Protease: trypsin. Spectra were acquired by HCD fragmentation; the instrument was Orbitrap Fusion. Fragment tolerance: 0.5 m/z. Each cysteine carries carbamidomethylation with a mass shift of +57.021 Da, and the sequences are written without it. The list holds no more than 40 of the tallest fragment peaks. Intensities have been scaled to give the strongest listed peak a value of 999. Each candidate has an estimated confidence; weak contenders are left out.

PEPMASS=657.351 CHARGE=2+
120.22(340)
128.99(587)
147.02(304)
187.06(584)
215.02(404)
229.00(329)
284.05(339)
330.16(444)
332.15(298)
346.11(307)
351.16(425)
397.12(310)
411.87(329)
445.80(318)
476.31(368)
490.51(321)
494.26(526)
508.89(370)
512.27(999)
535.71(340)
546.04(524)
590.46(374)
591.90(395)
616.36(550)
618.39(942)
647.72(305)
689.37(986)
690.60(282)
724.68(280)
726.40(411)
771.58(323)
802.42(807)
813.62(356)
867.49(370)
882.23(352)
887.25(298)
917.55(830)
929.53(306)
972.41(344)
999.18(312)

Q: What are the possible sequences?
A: {"(pyro)-QATLDLASALEAK": "99%"}

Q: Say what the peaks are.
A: y1 = 147.02, b3 = 284.05, b4 = 397.12, b5-H2O = 494.26, b5 = 512.27, y6 = 618.39, y7 = 689.37, y8 = 802.42, y9 = 917.55

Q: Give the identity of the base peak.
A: m/z 512.27 = b5; the first 5 residues (QATLD), charge 1+.

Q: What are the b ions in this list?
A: b3, b4 and b5.